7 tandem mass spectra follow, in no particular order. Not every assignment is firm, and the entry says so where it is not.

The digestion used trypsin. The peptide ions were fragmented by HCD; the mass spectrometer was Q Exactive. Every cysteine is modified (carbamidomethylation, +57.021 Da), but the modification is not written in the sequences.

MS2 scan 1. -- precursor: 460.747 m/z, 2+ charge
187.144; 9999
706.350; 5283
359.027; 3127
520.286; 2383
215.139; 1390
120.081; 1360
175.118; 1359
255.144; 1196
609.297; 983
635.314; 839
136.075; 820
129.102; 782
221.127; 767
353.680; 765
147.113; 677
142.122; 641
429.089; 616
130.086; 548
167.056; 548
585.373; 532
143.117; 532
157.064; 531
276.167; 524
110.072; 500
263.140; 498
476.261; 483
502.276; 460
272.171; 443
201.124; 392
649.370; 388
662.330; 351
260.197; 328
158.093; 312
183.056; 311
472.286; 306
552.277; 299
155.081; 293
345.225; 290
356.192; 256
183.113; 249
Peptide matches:
1. TIADFTPR (good, 85%)
Modifications: none; Elemental formula: C41H65N11O13
Peak annotations: 175.118 y(1), 272.171 y(2), 520.286 y(4), 635.314 y(5), 706.350 y(6), 353.680 y(6)(2+), 215.139 b(2), 158.093 y(1)-NH3, 255.144 y(2)-NH3, 356.192 y(3)-NH3, 502.276 y(4)-H2O, 187.144 a(2), 120.081 immonium F

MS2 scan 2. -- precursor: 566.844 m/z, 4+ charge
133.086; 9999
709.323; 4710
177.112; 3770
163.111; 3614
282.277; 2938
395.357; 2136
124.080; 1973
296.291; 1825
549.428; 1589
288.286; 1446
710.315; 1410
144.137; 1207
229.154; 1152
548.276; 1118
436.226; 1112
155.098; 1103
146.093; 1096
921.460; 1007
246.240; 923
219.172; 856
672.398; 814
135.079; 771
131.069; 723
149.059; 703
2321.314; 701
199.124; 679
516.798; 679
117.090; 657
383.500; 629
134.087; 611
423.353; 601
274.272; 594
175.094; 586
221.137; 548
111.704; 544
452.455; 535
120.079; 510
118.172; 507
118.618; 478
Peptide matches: no reliable match

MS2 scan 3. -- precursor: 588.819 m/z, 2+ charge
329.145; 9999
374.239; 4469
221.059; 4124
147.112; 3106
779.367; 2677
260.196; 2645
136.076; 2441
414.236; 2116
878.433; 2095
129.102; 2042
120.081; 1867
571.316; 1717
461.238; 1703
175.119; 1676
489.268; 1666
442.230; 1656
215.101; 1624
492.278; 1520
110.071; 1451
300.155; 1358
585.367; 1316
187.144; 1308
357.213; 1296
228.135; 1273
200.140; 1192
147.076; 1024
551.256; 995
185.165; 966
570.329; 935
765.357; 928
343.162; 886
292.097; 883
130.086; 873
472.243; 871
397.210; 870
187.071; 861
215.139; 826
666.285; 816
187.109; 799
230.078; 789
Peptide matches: no peptide assigned

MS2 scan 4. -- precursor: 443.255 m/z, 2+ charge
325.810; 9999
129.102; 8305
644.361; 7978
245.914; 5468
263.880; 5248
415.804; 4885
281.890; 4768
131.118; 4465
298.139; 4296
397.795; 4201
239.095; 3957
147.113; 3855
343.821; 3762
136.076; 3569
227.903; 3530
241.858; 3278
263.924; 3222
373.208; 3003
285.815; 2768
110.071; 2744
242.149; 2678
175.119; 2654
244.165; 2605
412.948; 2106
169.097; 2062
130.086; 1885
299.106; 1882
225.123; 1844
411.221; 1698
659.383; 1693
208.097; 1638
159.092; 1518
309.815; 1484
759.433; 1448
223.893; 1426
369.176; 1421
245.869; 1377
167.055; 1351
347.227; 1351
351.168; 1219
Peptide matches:
1. IQPAELSK (tentative, 55%)
Peak annotations: 147.113 y(1), 347.227 y(3), 644.361 y(6), 242.149 b(2), 129.102 y(1)-H2O, 130.086 y(1)-NH3, 225.123 b(2)-NH3

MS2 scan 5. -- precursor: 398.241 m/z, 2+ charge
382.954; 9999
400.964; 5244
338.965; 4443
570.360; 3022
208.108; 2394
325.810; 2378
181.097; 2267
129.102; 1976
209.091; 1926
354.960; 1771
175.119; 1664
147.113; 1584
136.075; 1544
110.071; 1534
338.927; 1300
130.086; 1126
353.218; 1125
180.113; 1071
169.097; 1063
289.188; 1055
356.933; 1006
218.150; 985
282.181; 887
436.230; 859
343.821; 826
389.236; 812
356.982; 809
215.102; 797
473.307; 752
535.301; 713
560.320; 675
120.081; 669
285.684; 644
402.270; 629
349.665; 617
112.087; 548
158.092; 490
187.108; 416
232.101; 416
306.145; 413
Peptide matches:
1. QPPALAAK (firm, 98%)
Modifications: none; Elemental formula: C36H62N10O10
Peak annotations: 147.113 y(1), 218.150 y(2), 289.188 y(3), 402.270 y(4), 473.307 y(5), 570.360 y(6), 285.684 y(6)(2+), 129.102 y(1)-H2O, 130.086 y(1)-NH3, 208.108 b(2)-H2O, 209.091 b(2)-NH3, 306.145 b(3)-NH3, 560.320 b(6)-H2O, 389.236 prec-H2O(2+), 282.181 internal PAL, 353.218 internal PALA

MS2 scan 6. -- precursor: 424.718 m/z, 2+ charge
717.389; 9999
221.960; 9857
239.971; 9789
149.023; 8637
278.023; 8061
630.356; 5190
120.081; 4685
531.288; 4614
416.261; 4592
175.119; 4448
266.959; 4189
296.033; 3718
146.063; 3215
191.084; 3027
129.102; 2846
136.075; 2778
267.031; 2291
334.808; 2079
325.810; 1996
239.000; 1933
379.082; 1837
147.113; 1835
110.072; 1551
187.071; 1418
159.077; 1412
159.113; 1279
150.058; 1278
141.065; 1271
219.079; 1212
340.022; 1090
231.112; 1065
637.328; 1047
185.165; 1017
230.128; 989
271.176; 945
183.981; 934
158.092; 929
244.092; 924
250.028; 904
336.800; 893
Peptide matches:
1. MSVDQLR (good, 95%)
Modifications: none; Elemental formula: C34H61N11O12S
Peak annotations: 175.119 y(1), 416.261 y(3), 531.288 y(4), 630.356 y(5), 717.389 y(6), 219.079 b(2), 158.092 y(1)-NH3, 271.176 y(2)-NH3, 191.084 a(2)

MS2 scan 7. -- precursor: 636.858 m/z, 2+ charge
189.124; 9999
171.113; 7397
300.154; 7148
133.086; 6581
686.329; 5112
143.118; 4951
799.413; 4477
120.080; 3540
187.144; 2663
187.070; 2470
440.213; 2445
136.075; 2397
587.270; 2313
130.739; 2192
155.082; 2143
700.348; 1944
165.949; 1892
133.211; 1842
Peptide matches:
1. VAEVSAELATILG (good, 85%)
Modifications: none; Elemental formula: C56H97N13O20
Peak annotations: 189.124 y(2), 171.113 b(2), 300.154 b(3), 686.329 b(7), 799.413 b(8), 143.118 a(2)